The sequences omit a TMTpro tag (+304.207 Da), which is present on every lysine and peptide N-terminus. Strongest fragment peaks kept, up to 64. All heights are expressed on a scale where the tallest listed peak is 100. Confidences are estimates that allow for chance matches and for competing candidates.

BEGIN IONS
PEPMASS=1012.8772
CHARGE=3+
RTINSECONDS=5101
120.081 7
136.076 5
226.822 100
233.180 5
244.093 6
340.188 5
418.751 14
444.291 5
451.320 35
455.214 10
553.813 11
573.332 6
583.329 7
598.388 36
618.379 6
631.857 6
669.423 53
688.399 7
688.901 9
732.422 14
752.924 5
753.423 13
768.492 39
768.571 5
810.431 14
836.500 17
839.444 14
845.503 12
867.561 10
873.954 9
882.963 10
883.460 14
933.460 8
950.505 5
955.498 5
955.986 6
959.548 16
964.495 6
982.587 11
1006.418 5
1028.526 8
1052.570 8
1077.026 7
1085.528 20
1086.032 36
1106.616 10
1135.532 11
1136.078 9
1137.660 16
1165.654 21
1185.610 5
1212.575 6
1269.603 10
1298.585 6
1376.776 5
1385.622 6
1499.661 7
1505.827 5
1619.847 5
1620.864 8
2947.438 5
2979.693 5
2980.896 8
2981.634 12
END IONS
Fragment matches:
imm F 120.081
imm Y 136.076
int QD 244.093
int PLE 340.188
b4^2+ 418.751
y1 451.320
int PLEN[+0.9840] 455.214
b7^2+ 583.329
y2 598.388
b8^2+ 631.857
y3 669.423
b9^2+ 688.399
b9^2+ isotope 688.901
b10^2+ 752.924
y4 768.492
b11^2+ 810.431
b4 836.500
y5 867.561
b13-NH3^2+ 873.954
y6 982.587
b6 1052.570
b16-NH3^2+ 1077.026
b16^2+ 1085.528
b16^2+ isotope 1086.032
a7 1137.660
b7 1165.654
b11 1619.847
b11 isotope 1620.864
Assignment: RFLDESLPLEN[+0.9840]GSYQDVVAFK, probability 40%; alternatively another sequence or form, probability 60%
Precursor neutral mass: 3035.610 Da

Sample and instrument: Cleavage enzyme: trypsin. MS used: Orbitrap Fusion Lumos.